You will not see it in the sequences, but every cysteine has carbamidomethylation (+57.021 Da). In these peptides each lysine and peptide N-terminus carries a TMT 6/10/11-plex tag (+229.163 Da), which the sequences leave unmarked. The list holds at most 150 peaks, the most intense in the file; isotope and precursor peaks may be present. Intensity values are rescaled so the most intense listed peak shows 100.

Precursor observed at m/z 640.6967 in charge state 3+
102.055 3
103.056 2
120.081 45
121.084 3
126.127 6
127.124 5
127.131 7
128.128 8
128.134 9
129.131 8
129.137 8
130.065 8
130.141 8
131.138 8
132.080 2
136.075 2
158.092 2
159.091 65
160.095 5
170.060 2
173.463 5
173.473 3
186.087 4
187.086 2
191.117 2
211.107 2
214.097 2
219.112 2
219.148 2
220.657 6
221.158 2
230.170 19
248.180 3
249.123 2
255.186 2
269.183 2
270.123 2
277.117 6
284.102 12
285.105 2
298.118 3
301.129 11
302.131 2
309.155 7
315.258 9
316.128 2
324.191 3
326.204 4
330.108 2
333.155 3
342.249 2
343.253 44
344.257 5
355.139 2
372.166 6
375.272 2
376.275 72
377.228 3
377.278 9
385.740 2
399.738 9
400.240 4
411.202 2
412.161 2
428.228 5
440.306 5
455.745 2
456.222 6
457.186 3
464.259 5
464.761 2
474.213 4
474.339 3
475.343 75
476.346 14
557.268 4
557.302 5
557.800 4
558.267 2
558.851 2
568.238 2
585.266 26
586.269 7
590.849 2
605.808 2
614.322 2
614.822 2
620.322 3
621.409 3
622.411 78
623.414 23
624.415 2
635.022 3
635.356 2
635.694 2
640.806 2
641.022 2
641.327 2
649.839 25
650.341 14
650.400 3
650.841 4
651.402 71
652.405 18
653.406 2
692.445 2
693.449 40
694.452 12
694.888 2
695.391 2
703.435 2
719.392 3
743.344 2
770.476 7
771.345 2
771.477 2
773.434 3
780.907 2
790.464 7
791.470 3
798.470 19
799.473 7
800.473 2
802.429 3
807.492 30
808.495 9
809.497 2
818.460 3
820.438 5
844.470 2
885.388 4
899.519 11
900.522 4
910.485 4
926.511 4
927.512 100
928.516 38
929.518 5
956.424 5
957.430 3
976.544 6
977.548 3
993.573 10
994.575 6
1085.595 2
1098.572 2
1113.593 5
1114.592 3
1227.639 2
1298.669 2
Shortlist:
1. IPPNFEWNAFVK (confident, 99%)
Theoretical neutral mass: 1919.0711 Da; Matched intensity: 81%; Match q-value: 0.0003; Protein: PH domain-containing protein (CTHT_0043960, G0S8Z2); Organism: Chaetomium thermophilum
Fragment assignments:
927.512 → b6
622.411 → y3
475.343 → y2
376.275 → y1
651.402 → b4
159.091 → W immonium
120.081 → F immonium
343.253 → b1
693.449 → y4
928.516 → b6 isotope
807.492 → y5
585.266 → internal-PPNFE
623.414 → y3 isotope
798.470 → b5
230.170 → whole tag
652.405 → b4 isotope
476.346 → y2 isotope
694.452 → y4 isotope
301.129 → internal-WN
899.519 → a6
993.573 → y6
808.495 → y5 isotope
377.278 → y1 isotope
128.134 → reporter
315.258 → a1
129.137 → reporter
129.131 → reporter
128.128 → reporter
131.138 → reporter
130.141 → reporter
799.473 → b5 isotope
790.464 → y5-NH3
127.131 → reporter
309.155 → internal-PPN
586.269 → internal-PPNFE isotope
770.476 → a5
976.544 → y6-NH3
456.222 → internal-PPNF
277.117 → internal-FE
994.575 → y6 isotope
126.127 → reporter
372.166 → internal-WNA
929.518 → b6 2nd isotope
440.306 → b2
160.095 → W immonium isotope
1113.593 → b7
344.257 → b1 isotope
127.124 → reporter
910.485 → b6-NH3
900.522 → a6 isotope
186.087 → internal-NA
333.155 → internal-NAF
298.118 → internal-EW-H2O
102.055 → E immonium
121.084 → F immonium isotope
1114.592 → b7 isotope
791.470 → y5-NH3 isotope
977.548 → y6-NH3 isotope
635.022 → precursor-NH3+++
158.092 → internal-NA-CO
624.415 → y3 2nd isotope
635.356 → precursor-NH3+++ isotope
780.907 → y11-NH3++
771.477 → a5 isotope
1298.669 → b9
771.345 → internal-PPNFEW
316.128 → internal-EW
653.406 → b4 2nd isotope
800.473 → b5 2nd isotope
809.497 → y5 2nd isotope
635.694 → precursor-NH3+++ 2nd isotope
302.131 → internal-WN isotope
1227.639 → b8
1085.595 → a7
219.112 → internal-AF
249.123 → internal-FE-CO
191.117 → internal-AF-CO

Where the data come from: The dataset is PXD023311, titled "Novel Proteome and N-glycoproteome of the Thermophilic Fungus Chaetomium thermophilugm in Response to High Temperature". Sample source (organism): Thermochaetoides thermophila. Digestion: trypsin. Instrument = Q Exactive Plus; fragmentation = HCD.